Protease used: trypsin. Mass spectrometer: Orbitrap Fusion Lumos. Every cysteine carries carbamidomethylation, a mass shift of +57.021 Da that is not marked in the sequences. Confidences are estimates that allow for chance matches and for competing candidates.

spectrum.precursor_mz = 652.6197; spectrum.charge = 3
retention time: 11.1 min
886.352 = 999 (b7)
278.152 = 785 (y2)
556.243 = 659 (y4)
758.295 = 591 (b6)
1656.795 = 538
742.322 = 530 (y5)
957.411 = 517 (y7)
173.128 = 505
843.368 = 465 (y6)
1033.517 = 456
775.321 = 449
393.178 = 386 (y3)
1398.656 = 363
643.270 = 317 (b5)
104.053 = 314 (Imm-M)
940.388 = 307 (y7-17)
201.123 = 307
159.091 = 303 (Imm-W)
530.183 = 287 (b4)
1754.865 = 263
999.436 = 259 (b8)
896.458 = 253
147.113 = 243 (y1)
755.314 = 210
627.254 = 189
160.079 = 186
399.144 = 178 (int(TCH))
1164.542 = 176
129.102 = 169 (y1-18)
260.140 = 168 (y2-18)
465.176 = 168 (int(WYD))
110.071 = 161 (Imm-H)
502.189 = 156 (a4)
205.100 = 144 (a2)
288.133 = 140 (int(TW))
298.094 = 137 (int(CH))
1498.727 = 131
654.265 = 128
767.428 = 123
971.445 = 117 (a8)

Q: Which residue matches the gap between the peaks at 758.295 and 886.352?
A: The match is glutamine (Q): gap 128.057, residue mass 128.059.

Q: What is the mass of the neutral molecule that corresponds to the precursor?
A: The m/z less the proton mass (1.00728), all multiplied by 3, is 1954.837 Da.

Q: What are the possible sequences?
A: MTCHIDQLNTWYDMK [99%]

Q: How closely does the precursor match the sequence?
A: By calculation the m/z is 652.6198, which means an error of -0.2 ppm.

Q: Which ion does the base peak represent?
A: Assignment for m/z 886.352: b7, i.e. the first 7 residues (MTCHIDQ), charge 1+.

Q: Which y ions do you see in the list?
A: y1, y2, y3, y4, y5, y6 and y7.

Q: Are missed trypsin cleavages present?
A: There are none.